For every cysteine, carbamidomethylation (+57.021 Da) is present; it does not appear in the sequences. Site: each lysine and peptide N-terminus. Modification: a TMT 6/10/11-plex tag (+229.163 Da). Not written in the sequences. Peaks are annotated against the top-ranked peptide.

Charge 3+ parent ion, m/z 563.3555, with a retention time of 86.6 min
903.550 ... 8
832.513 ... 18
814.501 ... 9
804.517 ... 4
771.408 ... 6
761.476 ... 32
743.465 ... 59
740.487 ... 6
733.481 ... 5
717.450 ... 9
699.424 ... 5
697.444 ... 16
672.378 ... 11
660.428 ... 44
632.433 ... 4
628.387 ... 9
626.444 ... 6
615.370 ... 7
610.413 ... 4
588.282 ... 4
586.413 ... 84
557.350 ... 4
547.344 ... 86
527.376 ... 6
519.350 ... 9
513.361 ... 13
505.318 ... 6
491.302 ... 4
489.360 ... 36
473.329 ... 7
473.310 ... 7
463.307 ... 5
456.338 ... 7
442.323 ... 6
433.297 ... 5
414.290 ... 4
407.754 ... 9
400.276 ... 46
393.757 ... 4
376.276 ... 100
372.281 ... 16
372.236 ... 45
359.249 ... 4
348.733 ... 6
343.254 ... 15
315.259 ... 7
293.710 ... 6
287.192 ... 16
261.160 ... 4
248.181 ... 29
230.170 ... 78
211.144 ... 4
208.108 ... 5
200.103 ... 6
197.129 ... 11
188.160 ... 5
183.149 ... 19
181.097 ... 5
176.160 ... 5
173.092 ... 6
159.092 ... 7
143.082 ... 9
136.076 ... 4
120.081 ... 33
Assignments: 376.276 [y1 +K] | 489.360 [y2 +L] | 586.413 [y3 +P] | 293.710 [y3 2+] | 287.192 [b1 +G] | 400.276 [b2 +L] | 547.344 [b3 +F] | 660.428 [b4 +L] | 761.476 [b5 +T] | 832.513 [b6 +A] | 903.550 [b7 +A] | 359.249 [y1-NH3] | 697.444 [y4-NH3] | 743.465 [b5-H2O] | 814.501 [b6-H2O] | 372.281 [a2] | 519.350 [a3] | 632.433 [a4] | 733.481 [a5] | 804.517 [a6] | 557.350 [precursor-H2O 3+] | 143.082 [internal AA] | 173.092 [internal TA] | 183.149 [internal PL-CO] | 200.103 [internal AQ] | 211.144 [internal PL] | 261.160 [internal LF] | 120.081 [Imm-F] | 230.170 [tag ion]
Assignment: GLFLTAAAQPLK (confidence 0.99)
PTMs: only the fixed ones; Chemical formula: C74[13C]8H136N16[15N]2O19; Calculated mass: 1687.0438 Da; Bond coverage: 10 of 11; Termini: one end was not made by the enzyme; Order not shown by the fragments: A8-Q9

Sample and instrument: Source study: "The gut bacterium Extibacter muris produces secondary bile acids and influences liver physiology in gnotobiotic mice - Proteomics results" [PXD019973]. The sample analysed here came from Mus musculus. Recorded for this sample: material: liver. Peptides were generated by digestion with trypsin. Recorded on Q Exactive HF.